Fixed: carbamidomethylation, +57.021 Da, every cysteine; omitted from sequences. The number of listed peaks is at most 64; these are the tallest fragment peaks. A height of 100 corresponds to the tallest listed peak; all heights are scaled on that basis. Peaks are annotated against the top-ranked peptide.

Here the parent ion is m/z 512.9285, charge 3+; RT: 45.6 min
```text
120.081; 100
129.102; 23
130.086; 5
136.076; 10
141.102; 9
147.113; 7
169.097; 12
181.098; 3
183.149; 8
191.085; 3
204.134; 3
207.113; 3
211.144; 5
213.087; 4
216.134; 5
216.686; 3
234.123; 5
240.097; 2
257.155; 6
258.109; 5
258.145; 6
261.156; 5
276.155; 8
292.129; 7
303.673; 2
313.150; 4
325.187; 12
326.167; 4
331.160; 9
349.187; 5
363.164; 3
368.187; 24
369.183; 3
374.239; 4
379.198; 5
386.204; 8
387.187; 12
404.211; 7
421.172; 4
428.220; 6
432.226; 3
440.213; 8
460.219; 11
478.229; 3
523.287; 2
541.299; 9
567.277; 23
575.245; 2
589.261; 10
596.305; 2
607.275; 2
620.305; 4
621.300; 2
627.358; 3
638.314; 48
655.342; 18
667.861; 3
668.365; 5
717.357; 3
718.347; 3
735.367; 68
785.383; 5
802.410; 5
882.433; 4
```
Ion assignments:
mz,ion
147.113,y1
276.155,y2
404.211,y3
567.277,y4
638.314,y5
735.367,y6
368.187,y6++
882.433,y7
216.134,b2
331.160,b3
541.299,b5
655.342,b6
802.410,b7
129.102,y1-H2O
130.086,y1-NH3
258.145,y2-H2O
386.204,y3-H2O
387.187,y3-NH3
620.305,y5-H2O
717.357,y6-H2O
718.347,y6-NH3
313.150,b3-H2O
523.287,b5-H2O
785.383,b7-NH3
141.102,internal-PA-CO
169.097,internal-PA
183.149,internal-PL-CO
211.144,internal-PL
213.087,internal-DP
240.097,internal-QE-H2O
258.109,internal-QE
292.129,internal-YQ
325.187,internal-PLN
363.164,internal-AYQ
421.172,internal-YQE
440.213,internal-DPLN
460.219,internal-PAYQ
589.261,internal-PAYQE
120.081,Imm-F
136.076,Imm-Y
Candidate: SKDPLNFPAYQEK [very strong]
Modified residues: none
Formula: C70H105N17O22
Theoretical neutral mass: 1535.7620 Da
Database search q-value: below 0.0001
Neutral mass: 1535.764 Da
Residues the ladder does not order: S1-K2, P4-L5

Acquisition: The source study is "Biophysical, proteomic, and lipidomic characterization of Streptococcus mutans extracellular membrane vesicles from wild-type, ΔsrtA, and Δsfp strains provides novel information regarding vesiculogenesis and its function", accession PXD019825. The sample comes from Streptococcus mutans serotype C. Recorded for this sample: material: cytoplasmic membrane; medium: Terleckyj defined medium; genotype: wild type. The proteins were cleaved with trypsin. The measurements were made on Q Exactive HF.